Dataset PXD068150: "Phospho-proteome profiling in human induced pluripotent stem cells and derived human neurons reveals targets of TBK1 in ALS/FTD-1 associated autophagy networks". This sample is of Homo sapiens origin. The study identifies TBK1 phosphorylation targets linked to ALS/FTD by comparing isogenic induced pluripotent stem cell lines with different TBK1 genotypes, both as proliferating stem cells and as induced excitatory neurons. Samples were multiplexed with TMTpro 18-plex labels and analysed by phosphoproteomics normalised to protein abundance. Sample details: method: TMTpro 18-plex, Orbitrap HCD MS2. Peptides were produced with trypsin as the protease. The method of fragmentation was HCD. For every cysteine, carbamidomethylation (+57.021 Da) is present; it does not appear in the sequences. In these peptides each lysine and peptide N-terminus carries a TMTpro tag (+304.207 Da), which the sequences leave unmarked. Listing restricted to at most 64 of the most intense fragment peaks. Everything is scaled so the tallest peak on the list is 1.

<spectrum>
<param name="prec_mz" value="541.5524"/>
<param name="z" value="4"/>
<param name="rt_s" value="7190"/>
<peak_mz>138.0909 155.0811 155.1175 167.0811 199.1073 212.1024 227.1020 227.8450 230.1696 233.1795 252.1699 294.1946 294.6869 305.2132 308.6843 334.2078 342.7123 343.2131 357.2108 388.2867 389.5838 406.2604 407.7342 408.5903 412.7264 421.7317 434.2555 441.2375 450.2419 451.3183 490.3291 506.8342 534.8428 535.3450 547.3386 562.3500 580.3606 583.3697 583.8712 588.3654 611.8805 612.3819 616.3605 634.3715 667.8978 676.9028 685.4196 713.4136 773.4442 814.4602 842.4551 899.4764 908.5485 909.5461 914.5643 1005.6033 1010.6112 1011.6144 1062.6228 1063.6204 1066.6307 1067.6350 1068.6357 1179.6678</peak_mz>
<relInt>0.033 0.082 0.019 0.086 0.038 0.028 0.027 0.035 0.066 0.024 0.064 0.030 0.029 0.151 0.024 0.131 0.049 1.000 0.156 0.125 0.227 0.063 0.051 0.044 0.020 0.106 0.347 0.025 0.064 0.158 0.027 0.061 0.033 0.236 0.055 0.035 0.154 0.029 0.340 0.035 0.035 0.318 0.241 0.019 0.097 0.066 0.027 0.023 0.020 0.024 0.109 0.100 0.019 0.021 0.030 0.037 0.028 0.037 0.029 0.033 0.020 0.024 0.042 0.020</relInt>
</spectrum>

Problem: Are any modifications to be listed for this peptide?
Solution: Yes, the peptide carries phosphorylation on S3.

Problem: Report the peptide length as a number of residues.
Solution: Residue count: 11.

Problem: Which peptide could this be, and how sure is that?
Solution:
1) ELS[Phospho]PEGPGKEK - 0.99

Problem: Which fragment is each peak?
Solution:
155.08	int(GP)
199.11	int(PE-CO)
212.10	int(GPG)
227.10	int(PE)
305.21	tag ion
389.58	y5^3
406.26	a1
408.59	y6^3
434.26	b1
451.32	y1
490.33	int(GK)
506.83	y3^2
535.35	y4^2
547.34	b2
562.35	y2-H2O
580.36	y2
583.87	y5^2
612.38	y6^2
616.36	b3-H3PO4
667.90	y7-H2O^2
676.90	y7^2
713.41	b4-H3PO4
842.46	b5-H3PO4
899.48	b6-H3PO4

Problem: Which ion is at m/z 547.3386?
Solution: That peak, m/z 547.3386, is b2: the first 2 residues (EL), charge 1+.